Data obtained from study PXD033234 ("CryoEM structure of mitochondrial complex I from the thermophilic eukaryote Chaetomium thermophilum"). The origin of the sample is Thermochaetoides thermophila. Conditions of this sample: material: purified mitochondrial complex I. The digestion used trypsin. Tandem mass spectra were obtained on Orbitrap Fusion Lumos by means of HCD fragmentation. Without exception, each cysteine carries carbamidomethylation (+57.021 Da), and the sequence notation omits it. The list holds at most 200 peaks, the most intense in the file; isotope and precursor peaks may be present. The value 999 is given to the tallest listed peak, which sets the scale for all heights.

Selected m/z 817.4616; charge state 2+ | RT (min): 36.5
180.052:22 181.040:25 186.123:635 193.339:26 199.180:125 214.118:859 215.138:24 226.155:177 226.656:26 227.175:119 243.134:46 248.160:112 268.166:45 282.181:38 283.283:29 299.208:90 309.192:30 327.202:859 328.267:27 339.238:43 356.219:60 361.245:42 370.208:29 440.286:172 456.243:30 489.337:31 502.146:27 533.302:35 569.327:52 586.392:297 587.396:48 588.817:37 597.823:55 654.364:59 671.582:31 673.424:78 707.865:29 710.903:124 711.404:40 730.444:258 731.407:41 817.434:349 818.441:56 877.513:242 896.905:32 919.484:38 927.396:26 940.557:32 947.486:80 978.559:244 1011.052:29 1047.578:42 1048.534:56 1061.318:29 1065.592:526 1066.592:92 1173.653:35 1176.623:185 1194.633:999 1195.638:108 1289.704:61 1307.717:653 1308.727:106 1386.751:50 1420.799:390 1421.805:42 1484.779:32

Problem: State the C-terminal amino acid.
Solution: Lysine, i.e. K.

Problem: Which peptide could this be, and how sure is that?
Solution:
* NVLIESTFGSPKITK (very strong)

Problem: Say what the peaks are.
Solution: 186.123: a2 | 199.180: int(LI-CO) | 214.118: b2 | 215.138: int(IT) | 226.155: int(PK) | 227.175: int(LI) | 243.134: int(IE) | 248.160: y2 | 299.208: a3 | 309.192: b3-H2O | 327.202: b3 | 339.238: int(PKI) | 356.219: int(LIE) | 361.245: y3 | 370.208: int(GSPK) | 440.286: b4 | 489.337: y4 | 533.302: y10++ | 569.327: b5 | 586.392: y5 | 587.396: y5 M+1 | 588.817: y11-H2O++ | 597.823: y11++ | 654.364: y12++ | 673.424: y6 | 710.903: y13++ | 711.404: y13++ M+1 | 730.444: y7 | 877.513: y8 | 978.559: y9 | 1047.578: y10-H2O | 1048.534: b10 | 1065.592: y10 | 1066.592: y10 M+1 | 1176.623: y11-H2O | 1194.633: y11 | 1195.638: y11 M+1 | 1289.704: y12-H2O | 1307.717: y12 | 1308.727: y12 M+1 | 1386.751: b13 | 1420.799: y13 | 1421.805: y13 M+1

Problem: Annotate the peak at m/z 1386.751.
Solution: m/z 1386.751 is b13: the first 13 residues (NVLIESTFGSPKI), charge 1+.

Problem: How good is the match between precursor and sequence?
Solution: Compared with the calculated m/z (817.4616), the error amounts to 0.0 ppm.

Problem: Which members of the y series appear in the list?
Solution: y2, y3, y4, y5, y6, y7, y8, y9, y10, y11, y12 and y13.

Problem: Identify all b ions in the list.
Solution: b2, b3, b4, b5, b10 and b13.